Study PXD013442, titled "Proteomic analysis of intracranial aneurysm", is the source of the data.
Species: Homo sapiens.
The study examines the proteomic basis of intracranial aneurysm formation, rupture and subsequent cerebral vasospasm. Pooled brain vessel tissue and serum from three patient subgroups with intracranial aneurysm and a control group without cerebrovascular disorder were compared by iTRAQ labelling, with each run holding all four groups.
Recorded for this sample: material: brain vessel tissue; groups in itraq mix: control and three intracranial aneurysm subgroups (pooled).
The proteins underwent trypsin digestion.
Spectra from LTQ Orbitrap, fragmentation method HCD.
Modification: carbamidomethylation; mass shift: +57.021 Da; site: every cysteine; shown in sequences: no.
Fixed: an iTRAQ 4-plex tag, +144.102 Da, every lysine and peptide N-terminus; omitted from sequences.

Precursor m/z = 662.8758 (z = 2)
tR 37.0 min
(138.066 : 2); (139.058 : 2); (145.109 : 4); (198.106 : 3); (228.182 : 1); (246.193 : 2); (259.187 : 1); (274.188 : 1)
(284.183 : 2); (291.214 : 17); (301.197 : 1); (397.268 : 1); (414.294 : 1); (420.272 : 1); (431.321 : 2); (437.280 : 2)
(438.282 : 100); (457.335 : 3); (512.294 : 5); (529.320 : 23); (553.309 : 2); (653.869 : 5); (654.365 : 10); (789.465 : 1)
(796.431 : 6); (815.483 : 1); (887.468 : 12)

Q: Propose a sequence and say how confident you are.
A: RLDGSVDFK 99%

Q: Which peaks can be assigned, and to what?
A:
* 438.282 = y2
* 529.320 = b3
* 291.214 = y1
* 887.468 = b7
* 654.365 = precursor-NH3++
* 796.431 = y6
* 512.294 = b3-NH3
* 653.869 = precursor-H2O++
* 145.109 = intact tag
* 553.309 = y3
* 420.272 = y2-H2O
* 414.294 = b2
* 397.268 = b2-NH3
* 274.188 = y1-NH3